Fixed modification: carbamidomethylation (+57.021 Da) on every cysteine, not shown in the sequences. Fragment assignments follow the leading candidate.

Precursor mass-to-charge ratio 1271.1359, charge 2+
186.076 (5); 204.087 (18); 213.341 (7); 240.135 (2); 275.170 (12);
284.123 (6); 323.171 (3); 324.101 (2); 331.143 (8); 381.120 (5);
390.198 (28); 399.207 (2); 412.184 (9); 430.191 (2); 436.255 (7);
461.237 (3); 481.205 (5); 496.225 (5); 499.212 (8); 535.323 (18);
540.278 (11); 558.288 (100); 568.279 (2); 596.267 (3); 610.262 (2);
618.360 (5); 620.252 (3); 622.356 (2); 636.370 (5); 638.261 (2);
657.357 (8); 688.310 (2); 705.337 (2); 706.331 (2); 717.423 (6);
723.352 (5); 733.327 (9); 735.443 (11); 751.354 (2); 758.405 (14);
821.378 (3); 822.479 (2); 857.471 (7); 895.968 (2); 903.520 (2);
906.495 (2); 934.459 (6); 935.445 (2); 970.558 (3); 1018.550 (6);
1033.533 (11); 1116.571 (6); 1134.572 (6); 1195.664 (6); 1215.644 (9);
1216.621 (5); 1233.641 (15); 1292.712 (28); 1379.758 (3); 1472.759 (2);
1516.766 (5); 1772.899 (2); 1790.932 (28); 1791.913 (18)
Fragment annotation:
275.170  y3
390.198  y4
461.237  y5
558.288  y6
657.357  y7
758.405  y8
857.471  y9
970.558  y10
1195.664  y12
1292.712  y13
1379.758  y14
1790.932  y18
895.968  y18^2
331.143  b3
638.261  b6
751.354  b7
1772.899  y18-18
620.252  b6-18
733.327  b7-18
610.262  a6
723.352  a7
284.123  int PGE
323.171  int PPQ
324.101  int CY
381.120  int CYG
412.184  int PGEQ
436.255  int PPQL
499.212  int PGEQS
535.323  int PPQLV
596.267  int PGEQSP
636.370  int PPQLVT
Candidate: GLCYGSLPGEQSPPQLVTVPAN[+0.9840]GAK
Confidence: 0.99
Lower-ranked matches: nothing close
Formula: C111H177N29O37S | Calculated mass: 2540.2581 Da | Precursor mass error: -0.3 ppm | Bond coverage: 14 of 24 | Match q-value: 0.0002 | Protein: Alpha-2-macroglobulin domain-containing protein (DPMN_187017, A0A9D4DPQ8) | Taxon: Dreissena polymorpha

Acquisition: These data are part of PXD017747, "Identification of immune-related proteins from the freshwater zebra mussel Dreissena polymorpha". The sample analysed here came from Dreissena polymorpha. Digest: trypsin. The instrument used was Q Exactive HF.